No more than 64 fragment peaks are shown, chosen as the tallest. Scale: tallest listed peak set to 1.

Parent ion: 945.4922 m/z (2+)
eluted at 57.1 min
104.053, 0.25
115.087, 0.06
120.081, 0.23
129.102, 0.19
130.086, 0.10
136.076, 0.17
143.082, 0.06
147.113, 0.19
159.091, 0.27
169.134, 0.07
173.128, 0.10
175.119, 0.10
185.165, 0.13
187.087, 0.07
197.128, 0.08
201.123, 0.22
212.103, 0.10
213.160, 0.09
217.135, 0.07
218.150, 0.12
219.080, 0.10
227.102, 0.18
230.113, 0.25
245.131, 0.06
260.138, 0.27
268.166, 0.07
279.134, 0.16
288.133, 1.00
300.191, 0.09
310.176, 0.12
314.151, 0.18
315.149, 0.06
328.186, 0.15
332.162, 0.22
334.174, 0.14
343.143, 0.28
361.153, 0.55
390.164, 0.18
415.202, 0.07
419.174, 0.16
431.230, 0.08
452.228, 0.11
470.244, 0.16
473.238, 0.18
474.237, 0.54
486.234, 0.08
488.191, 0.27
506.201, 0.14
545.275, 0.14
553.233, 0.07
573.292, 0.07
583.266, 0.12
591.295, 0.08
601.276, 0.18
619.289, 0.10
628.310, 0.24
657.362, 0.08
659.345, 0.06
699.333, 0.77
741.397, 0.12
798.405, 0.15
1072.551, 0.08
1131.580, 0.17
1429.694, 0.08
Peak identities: 104.05 = immonium M; 115.09 = a1; 129.10 = y1-H2O; 130.09 = y1-NH3; 136.08 = immonium Y; 143.08 = b1; 147.11 = y1; 169.13 = VP-CO internal; 185.17 = IV-CO internal; 197.13 = VP internal; 212.10 = b2-H2O; 213.16 = IV internal; 217.14 = ML-CO internal; 219.08 = SM internal; 227.10 = PE internal; 230.11 = b2; 245.13 = ML internal; 310.18 = y2; 314.15 = SML-H2O internal; 332.16 = SML internal; 334.17 = IGY internal; 343.14 = b3-H2O; 361.15 = b3; 390.16 = PEY internal; 473.24 = y3; 474.24 = b4; 545.28 = b5; 553.23 = PEYY internal; 628.31 = b6-H2O; 699.33 = y5; 741.40 = b7-H2O; 798.41 = y6; 1131.58 = y9
Ranking:
1) [Carbamyl]-VSMLATIGYIVPEYYK | high, 90%
Formula: C89H136N18O25S
Precursor mass error: +2.8 ppm
Backbone bonds with an ion: 11 of 15
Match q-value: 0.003
Protein match: Uncharacterized protein (PCOR1329_LOCUS7763, A0ABN9Q3V9)
Position in protein: 329-344
Observed mass: 1888.970 Da

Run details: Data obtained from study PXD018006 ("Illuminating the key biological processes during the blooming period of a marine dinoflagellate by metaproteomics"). The sample analysed here came from Prorocentrum donghaiense. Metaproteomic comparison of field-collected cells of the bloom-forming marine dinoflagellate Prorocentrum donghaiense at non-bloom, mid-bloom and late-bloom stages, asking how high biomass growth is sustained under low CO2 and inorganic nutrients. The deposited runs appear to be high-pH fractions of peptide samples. The protease here was trypsin. The instrument in this experiment was Q Exactive HF; ions were fragmented by HCD.